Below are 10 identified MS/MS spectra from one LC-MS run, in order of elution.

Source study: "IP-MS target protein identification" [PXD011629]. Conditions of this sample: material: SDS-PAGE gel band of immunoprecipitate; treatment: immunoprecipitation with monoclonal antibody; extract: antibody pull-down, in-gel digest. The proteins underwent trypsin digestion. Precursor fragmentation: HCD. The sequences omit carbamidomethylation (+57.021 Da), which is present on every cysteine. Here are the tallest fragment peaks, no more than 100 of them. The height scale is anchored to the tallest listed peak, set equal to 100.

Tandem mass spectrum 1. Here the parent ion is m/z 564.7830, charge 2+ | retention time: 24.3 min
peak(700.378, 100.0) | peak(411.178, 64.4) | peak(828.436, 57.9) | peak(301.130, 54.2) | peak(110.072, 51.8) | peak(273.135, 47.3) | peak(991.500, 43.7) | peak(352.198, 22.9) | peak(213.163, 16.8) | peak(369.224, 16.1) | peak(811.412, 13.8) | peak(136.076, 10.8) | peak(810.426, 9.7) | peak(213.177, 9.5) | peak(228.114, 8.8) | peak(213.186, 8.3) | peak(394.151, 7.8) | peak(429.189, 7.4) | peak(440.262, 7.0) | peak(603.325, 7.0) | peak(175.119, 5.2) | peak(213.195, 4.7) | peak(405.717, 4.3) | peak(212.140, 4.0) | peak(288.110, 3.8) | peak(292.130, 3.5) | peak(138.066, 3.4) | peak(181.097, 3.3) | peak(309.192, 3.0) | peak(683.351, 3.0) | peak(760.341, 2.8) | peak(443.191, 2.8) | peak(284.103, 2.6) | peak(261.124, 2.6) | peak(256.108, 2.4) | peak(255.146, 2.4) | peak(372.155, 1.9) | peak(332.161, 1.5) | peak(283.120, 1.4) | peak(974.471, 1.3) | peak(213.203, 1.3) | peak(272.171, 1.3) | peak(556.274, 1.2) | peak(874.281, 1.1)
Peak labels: [(175.119, "y1"), (272.171, "y2"), (369.224, "y3"), (440.262, "y4"), (603.325, "y5"), (700.378, "y6"), (828.436, "y7"), (991.500, "y8"), (301.130, "b2"), (429.189, "b3"), (760.341, "b6"), (255.146, "y2-NH3"), (352.198, "y3-NH3"), (683.351, "y6-NH3"), (811.412, "y7-NH3"), (974.471, "y8-NH3"), (283.120, "b2-H2O"), (411.178, "b3-H2O"), (273.135, "a2"), (556.274, "precursor-NH3 2+"), (261.124, "int(PY)"), (292.130, "int(YQ)"), (332.161, "int(PYA)"), (110.072, "H immonium"), (136.076, "Y immonium")]
Peptide matches:
- HYQPYAPPR [99%]
Chemical formula: C53H73N15O13
Explained intensity: 84%
Precursor neutral mass: 1127.551 Da
Order taken from the database: none

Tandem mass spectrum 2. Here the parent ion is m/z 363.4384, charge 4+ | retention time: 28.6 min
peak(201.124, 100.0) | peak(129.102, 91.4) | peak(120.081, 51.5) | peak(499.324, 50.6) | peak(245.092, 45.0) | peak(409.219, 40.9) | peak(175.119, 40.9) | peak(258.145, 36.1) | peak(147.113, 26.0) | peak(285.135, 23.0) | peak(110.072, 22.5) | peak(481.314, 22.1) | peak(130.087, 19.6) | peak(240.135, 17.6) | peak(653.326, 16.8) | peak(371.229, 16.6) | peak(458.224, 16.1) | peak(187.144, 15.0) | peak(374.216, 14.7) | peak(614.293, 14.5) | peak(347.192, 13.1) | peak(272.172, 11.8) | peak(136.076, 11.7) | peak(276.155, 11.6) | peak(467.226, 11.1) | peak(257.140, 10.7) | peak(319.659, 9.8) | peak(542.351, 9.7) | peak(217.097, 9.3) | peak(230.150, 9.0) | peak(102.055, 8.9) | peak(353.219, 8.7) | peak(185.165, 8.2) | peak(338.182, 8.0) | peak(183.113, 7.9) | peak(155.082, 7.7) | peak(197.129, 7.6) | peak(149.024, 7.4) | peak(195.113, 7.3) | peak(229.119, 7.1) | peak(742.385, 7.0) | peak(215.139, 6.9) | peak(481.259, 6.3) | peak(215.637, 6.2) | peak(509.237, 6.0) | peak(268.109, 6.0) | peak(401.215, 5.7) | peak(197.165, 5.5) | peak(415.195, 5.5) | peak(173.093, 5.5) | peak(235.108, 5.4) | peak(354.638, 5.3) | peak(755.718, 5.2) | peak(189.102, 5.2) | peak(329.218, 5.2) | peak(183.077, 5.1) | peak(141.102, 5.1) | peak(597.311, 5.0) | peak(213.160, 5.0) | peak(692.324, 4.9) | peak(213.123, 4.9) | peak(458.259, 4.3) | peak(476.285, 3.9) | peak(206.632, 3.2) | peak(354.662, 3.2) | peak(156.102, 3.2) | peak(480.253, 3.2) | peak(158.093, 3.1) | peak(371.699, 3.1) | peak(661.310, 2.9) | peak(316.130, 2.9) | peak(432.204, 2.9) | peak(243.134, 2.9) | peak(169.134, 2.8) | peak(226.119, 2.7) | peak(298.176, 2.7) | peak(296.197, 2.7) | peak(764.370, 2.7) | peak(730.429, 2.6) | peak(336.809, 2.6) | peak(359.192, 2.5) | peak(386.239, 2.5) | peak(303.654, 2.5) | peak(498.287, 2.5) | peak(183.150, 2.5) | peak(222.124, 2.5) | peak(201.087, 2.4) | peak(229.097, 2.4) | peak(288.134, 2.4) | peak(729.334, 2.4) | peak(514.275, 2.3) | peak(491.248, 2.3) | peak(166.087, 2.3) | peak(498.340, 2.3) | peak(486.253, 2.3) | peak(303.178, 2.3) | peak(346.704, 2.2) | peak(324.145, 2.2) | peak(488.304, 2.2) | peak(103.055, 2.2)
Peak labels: [(147.113, "y1"), (276.155, "y2"), (347.192, "y3"), (230.150, "b2"), (359.192, "b3"), (458.259, "b4"), (742.385, "b6"), (371.699, "b6 2+"), (129.102, "y1-H2O"), (130.087, "y1-NH3"), (258.145, "y2-H2O"), (458.224, "y4-NH3"), (692.324, "y6-NH3"), (415.195, "y7-NH3 2+"), (213.123, "b2-NH3"), (432.204, "int(FHF)"), (102.055, "E immonium"), (110.072, "H immonium"), (120.081, "F immonium")]
Peptide matches:
- TKEVFHFSQAEK [99%]
Chemical formula: C66H99N17O20
Explained intensity: 31%
Precursor neutral mass: 1449.724 Da
Order taken from the database: T1-K2, F5-H6, F7-Q9

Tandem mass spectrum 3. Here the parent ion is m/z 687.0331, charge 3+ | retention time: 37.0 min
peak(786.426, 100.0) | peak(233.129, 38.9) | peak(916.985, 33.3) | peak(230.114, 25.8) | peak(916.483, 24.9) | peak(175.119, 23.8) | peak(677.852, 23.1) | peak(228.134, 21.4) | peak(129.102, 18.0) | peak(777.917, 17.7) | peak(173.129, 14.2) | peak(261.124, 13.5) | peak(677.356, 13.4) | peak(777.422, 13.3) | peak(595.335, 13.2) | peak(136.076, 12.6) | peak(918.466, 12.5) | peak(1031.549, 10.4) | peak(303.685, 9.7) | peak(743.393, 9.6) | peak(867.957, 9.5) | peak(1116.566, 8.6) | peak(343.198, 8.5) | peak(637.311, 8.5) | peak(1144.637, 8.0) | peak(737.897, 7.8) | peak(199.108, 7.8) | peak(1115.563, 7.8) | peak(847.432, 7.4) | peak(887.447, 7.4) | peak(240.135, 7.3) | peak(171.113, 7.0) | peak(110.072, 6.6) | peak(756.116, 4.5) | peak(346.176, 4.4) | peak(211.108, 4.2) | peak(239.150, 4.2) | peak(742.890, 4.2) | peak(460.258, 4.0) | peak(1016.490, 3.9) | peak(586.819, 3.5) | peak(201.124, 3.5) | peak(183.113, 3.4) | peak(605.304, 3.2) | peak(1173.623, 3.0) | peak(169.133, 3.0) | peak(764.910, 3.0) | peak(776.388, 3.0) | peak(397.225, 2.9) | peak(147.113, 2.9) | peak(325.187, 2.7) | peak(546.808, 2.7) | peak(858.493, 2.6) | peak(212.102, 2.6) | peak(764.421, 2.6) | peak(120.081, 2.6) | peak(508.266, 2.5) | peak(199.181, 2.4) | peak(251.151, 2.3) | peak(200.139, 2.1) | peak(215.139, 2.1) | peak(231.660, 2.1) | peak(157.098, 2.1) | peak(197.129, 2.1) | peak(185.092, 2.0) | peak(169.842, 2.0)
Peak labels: [(175.119, "y1"), (858.493, "y7"), (546.808, "y9 2+"), (595.335, "y10 2+"), (737.897, "y13 2+"), (786.426, "y14 2+"), (867.957, "y15 2+"), (916.483, "y16 2+"), (228.134, "b2"), (325.187, "b3"), (586.819, "y10-NH3 2+"), (777.422, "y14-H2O 2+"), (777.917, "y14-NH3 2+"), (211.108, "b2-NH3"), (200.139, "a2"), (157.098, "int(PS-CO)"), (171.113, "int(PT-CO)"), (185.092, "int(PS)"), (199.108, "int(PT)"), (212.102, "int(NP)"), (233.129, "int(PY-CO)"), (261.124, "int(PY)"), (110.072, "H immonium"), (136.076, "Y immonium"), (916.985, "y16 2+ 13C")]
Peptide matches:
- LNPYPTPSPPHPLYPGRR [90%]
Chemical formula: C96H143N27O24
Explained intensity: 58%
Precursor neutral mass: 2058.077 Da
Order taken from the database: L1-N2, T6-S8, P10-H11, P12-R17
Likely also present: TQILAASYELHK (2+, m/z 687.37): y1 147.113, b2 230.114, b3 343.198, y7 847.432, y8 918.466, y9 1031.549, y10 1144.637

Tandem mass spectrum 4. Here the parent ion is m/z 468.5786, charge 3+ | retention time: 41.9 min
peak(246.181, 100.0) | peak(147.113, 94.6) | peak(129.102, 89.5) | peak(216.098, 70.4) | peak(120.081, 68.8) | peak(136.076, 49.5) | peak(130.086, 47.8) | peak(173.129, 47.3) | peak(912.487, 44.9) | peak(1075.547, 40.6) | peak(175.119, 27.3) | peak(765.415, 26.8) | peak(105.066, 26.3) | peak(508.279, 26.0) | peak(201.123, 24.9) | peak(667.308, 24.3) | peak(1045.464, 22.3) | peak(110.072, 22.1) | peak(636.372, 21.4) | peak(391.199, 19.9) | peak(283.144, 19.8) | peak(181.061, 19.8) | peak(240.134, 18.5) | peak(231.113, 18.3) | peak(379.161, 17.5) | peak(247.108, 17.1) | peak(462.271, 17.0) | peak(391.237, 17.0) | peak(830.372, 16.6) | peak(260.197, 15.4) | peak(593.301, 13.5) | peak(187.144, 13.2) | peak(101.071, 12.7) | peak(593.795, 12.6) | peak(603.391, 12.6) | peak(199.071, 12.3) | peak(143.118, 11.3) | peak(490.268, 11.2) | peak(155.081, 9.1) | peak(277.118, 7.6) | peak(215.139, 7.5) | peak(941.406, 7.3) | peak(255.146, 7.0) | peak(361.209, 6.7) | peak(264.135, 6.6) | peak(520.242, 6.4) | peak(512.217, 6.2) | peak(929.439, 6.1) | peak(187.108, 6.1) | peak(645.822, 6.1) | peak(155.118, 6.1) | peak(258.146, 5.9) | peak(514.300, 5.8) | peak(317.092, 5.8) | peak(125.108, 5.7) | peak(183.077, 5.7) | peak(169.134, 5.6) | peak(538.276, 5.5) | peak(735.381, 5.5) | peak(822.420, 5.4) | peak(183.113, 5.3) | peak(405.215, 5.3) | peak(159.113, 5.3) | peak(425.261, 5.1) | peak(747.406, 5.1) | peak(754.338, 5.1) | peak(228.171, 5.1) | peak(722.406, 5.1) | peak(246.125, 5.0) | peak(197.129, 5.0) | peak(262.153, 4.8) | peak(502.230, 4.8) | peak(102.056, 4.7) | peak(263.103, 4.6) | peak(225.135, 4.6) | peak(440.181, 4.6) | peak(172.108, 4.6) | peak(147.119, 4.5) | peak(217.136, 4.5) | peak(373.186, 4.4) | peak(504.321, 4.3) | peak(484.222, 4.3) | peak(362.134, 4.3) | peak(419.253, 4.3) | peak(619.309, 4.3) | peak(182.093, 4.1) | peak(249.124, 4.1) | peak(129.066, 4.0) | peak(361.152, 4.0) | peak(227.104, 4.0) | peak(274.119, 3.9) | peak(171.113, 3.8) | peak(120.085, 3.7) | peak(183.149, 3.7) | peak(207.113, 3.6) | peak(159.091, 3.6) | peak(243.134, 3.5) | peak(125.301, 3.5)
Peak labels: [(147.113, "y1"), (246.181, "y2"), (361.209, "y3"), (508.279, "y4"), (636.372, "y5"), (765.415, "y6"), (912.487, "y7"), (1075.547, "y8"), (538.276, "y8 2+"), (645.822, "y10 2+"), (201.123, "b2"), (129.102, "y1-H2O"), (130.086, "y1-NH3"), (228.171, "y2-H2O"), (490.268, "y4-H2O"), (747.406, "y6-H2O"), (593.301, "y9-H2O 2+"), (593.795, "y9-NH3 2+"), (183.113, "b2-H2O"), (173.129, "a2"), (216.098, "int(SQ)"), (240.134, "int(EK-H2O)"), (249.124, "int(FE-CO)"), (258.146, "int(EK)"), (263.103, "int(FD)"), (277.118, "int(FE)"), (379.161, "int(SQY)"), (391.199, "int(KFD)"), (405.215, "int(FEK)"), (440.181, "int(YFE)"), (520.242, "int(EKFD)"), (101.071, "Q immonium"), (102.056, "E immonium"), (120.081, "F immonium"), (136.076, "Y immonium")]
Peptide matches:
- LSQYFEKFDVK [99%]
Chemical formula: C67H98N14O19
Explained intensity: 63%
Precursor neutral mass: 1402.714 Da
Order taken from the database: none
Likely also present: LSCLPAFK (2+, m/z 468.25): b3 361.152, y4 462.271, y6 735.381, y7 822.420

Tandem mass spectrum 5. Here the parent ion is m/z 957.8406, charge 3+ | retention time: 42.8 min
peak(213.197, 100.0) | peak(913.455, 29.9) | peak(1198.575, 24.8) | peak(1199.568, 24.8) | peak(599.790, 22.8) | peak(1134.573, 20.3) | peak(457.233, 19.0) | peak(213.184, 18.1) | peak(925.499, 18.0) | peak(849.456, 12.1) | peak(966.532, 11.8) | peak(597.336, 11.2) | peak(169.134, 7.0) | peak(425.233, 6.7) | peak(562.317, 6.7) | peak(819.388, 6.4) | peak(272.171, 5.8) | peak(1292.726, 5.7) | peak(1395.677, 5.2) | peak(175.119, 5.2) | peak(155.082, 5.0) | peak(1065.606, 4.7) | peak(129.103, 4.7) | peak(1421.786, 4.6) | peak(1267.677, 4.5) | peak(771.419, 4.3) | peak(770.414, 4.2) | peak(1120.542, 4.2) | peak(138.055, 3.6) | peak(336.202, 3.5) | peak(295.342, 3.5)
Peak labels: [(175.119, "y1"), (272.171, "y2"), (913.455, "y8"), (457.233, "y8 2+"), (1198.575, "y11"), (599.790, "y11 2+"), (770.414, "b9"), (966.532, "b11"), (1065.606, "b12"), (597.336, "b14 2+"), (1292.726, "b15"), (1134.573, "y11-CH4SO"), (849.456, "b10-H2O"), (425.233, "b10-H2O 2+"), (155.082, "int(GP)"), (1199.568, "y11 13C")]
Peptide matches:
- KAVQGGGATPVVGAVQGPVPGMPPM[Oxidation]TQAPR [90%]
Chemical formula: C124H207N37O37S2
Explained intensity: 52%
Precursor neutral mass: 2870.500 Da
Order taken from the database: K1-T9, P10-V11, G13-A14, Q16-V19, P20-M22, P23-A28

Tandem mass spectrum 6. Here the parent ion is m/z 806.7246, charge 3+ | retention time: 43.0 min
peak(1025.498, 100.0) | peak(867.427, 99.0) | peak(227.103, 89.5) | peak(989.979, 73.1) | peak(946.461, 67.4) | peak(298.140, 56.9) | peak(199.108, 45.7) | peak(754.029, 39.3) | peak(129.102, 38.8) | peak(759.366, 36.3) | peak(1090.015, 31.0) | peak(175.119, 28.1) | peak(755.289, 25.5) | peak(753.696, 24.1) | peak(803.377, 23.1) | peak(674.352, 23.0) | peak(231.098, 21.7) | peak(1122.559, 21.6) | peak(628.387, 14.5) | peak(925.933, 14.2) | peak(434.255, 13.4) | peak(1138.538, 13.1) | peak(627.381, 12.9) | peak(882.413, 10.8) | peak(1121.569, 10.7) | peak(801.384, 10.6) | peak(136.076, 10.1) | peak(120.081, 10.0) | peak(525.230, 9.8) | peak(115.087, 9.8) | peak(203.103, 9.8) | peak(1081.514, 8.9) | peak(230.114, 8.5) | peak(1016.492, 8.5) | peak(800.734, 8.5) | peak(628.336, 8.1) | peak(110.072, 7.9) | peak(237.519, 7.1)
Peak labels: [(434.255, "y3"), (674.352, "y11 2+"), (867.427, "y15 2+"), (946.461, "y17 2+"), (989.979, "y18 2+"), (1025.498, "y19 2+"), (1090.015, "y20 2+"), (1138.538, "y21 2+"), (759.366, "y21 3+"), (129.102, "y1-H2O"), (803.377, "y6-H2O"), (1016.492, "y19-H2O 2+"), (1081.514, "y20-NH3 2+"), (115.087, "a2"), (199.108, "int(TP)"), (227.103, "int(PE)"), (298.140, "int(APE)")]
Peptide matches:
- AAPEASGTPSSDAVSRLEEEMRK [90%]
Chemical formula: C98H164N30O39S
Explained intensity: 70%
Precursor neutral mass: 2417.152 Da
Order taken from the database: G7-T8, P9-D12, A13-E20, M21-K23

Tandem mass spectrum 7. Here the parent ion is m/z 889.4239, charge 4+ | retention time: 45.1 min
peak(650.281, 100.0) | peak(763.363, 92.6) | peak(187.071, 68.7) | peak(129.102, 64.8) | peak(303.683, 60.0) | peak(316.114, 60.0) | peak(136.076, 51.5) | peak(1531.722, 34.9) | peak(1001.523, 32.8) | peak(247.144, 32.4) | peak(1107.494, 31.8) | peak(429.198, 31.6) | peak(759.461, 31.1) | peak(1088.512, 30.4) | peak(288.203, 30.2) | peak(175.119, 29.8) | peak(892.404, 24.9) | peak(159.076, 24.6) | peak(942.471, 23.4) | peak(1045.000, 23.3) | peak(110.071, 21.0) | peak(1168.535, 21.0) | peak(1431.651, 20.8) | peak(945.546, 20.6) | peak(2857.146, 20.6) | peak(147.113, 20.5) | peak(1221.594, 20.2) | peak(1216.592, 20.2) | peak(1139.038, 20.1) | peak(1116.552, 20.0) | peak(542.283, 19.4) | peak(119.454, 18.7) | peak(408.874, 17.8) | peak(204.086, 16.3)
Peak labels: [(147.113, "y1"), (650.281, "y6"), (763.363, "y7"), (892.404, "y8"), (1107.494, "y10"), (1531.722, "y14"), (1045.000, "y20 2+"), (1088.512, "y21 2+"), (1139.038, "y22 2+"), (187.071, "b2"), (316.114, "b3"), (429.198, "b4"), (542.283, "b5"), (129.102, "y1-H2O"), (159.076, "a2"), (110.071, "H immonium")]
Peptide matches:
- GEEILIQHSAAETSGDAGEKPDVLSQELGMEGEK [90%]
Chemical formula: C148H240N40O59S
Explained intensity: 58%
Precursor neutral mass: 3553.666 Da
Order taken from the database: G1-E2, I6-E12, G15-K20, P21-L24, S25-Q26, G29-E33

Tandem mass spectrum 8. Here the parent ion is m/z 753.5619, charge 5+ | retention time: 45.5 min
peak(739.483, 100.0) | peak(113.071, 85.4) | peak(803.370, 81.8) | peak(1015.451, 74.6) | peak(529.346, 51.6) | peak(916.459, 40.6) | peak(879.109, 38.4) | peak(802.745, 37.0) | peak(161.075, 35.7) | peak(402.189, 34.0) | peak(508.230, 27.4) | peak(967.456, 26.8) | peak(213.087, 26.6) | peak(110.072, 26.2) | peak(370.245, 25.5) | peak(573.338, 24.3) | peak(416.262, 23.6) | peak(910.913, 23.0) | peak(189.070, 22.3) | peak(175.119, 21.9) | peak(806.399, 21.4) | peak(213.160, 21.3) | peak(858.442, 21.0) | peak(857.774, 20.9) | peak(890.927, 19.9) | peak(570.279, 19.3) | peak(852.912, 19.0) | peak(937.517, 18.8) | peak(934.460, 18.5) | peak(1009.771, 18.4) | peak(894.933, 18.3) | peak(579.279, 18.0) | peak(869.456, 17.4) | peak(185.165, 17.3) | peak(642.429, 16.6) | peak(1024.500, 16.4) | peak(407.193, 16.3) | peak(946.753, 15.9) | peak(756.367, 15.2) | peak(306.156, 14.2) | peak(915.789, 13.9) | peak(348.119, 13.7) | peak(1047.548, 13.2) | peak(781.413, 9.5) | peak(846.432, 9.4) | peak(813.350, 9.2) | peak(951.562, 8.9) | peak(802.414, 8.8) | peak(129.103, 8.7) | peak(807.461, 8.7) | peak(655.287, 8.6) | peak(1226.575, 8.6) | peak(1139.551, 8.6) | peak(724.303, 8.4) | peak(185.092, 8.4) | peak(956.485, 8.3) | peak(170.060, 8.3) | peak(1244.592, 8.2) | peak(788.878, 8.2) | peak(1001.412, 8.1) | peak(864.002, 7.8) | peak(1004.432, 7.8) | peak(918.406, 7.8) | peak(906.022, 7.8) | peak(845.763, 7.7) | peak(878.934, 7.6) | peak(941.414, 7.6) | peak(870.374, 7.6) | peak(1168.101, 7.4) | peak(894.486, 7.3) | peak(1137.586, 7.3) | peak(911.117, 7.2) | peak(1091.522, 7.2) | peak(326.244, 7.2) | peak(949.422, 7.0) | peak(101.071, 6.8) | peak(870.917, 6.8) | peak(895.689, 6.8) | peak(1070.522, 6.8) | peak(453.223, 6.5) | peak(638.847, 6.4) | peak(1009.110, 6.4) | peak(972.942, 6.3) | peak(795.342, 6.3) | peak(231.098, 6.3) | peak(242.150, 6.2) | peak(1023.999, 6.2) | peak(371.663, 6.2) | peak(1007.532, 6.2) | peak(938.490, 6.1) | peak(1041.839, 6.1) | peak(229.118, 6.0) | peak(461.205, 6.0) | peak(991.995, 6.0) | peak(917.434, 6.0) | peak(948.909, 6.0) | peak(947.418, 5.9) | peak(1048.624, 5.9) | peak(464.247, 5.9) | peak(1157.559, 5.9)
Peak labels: [(175.119, "y1"), (416.262, "y3"), (529.346, "y4"), (642.429, "y5"), (739.483, "y6"), (370.245, "y6 2+"), (951.562, "y8"), (1048.624, "y9"), (573.338, "y10 2+"), (807.461, "y14 2+"), (864.002, "y15 2+"), (937.517, "y16 2+"), (802.414, "y20 3+"), (879.109, "y22 3+"), (1041.839, "y27 3+"), (189.070, "b2"), (1001.412, "b10"), (1009.110, "b27 3+"), (161.075, "a2"), (306.156, "int(PAH)"), (407.193, "int(PPPD)"), (453.223, "int(PAHF)"), (655.287, "int(PAHFSD)"), (101.071, "Q immonium"), (110.072, "H immonium")]
Peptide matches:
- GMPAHFSDSAQTEACYHM[Oxidation]LSRPQPPPDPLLLQR [99%]
Chemical formula: C163H251N47O50S3
Explained intensity: 31%
Precursor neutral mass: 3762.773 Da
Order taken from the database: G1-M2, P3-F6, S7-A10, T12-E13, A14-H17, S20-Q23, P26-D27, L31-Q32

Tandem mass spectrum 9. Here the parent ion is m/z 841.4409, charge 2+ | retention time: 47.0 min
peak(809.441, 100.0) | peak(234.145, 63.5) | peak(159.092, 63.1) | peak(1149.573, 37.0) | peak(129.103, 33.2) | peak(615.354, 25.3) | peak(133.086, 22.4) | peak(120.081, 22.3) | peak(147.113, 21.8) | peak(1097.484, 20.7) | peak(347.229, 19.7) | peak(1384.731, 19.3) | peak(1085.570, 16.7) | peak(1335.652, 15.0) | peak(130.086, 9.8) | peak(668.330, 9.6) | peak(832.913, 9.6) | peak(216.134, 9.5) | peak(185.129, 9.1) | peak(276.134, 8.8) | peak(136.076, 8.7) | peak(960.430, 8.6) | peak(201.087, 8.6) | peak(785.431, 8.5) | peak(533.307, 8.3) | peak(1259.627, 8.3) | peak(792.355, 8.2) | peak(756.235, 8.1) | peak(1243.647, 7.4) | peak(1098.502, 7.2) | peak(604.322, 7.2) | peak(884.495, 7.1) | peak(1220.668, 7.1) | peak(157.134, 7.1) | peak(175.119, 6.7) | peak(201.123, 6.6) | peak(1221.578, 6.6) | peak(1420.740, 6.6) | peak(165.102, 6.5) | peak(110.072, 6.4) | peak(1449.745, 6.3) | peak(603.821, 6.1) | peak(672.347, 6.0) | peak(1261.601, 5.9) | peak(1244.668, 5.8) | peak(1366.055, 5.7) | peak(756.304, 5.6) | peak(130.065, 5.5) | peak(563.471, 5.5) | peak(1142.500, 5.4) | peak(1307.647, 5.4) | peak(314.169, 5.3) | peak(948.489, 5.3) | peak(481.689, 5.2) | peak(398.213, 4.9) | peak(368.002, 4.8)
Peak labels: [(147.113, "y1"), (234.145, "y2"), (347.229, "y3"), (533.307, "y4"), (1220.668, "y10"), (672.347, "b6"), (785.431, "b7"), (948.489, "b8"), (1149.573, "b10"), (1335.652, "b11"), (668.330, "b11 2+"), (129.103, "y1-H2O"), (130.086, "y1-NH3"), (216.134, "y2-H2O"), (398.213, "b4-CH4SO"), (884.495, "b8-CH4SO"), (1085.570, "b10-CH4SO"), (1384.731, "b12-CH4SO"), (809.441, "precursor-CH4SO 2+"), (136.076, "Y immonium"), (159.092, "W immonium")]
Peptide matches:
- AM[Oxidation]SRPILYSNWLSK [99%]
Chemical formula: C76H120N20O21S
Explained intensity: 61%
Precursor neutral mass: 1680.867 Da
Order taken from the database: A1-R4, P5-I6, S9-N10

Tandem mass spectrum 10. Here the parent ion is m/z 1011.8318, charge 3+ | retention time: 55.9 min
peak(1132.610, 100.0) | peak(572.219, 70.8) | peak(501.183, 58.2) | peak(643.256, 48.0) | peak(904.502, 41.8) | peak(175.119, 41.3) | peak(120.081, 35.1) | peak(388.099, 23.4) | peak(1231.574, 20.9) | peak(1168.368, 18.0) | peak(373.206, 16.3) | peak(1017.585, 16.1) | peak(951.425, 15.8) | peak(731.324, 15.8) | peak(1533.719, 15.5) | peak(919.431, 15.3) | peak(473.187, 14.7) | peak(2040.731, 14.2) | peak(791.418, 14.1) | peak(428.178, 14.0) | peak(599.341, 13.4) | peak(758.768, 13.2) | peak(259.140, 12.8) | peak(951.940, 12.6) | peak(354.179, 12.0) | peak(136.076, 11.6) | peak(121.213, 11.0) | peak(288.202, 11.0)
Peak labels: [(175.119, "y1"), (1231.574, "y9"), (791.418, "b6"), (904.502, "b7"), (1017.585, "b8"), (1132.610, "b9"), (120.081, "F immonium"), (136.076, "Y immonium")]
Peptide matches:
- FNRYPLIIDPSGQATEFIM[Oxidation]NEYKDR [90%]
Chemical formula: C136H205N35O42S
Explained intensity: 40%
Precursor neutral mass: 3032.474 Da
Order taken from the database: F1-L6, P10-E16, F17-D24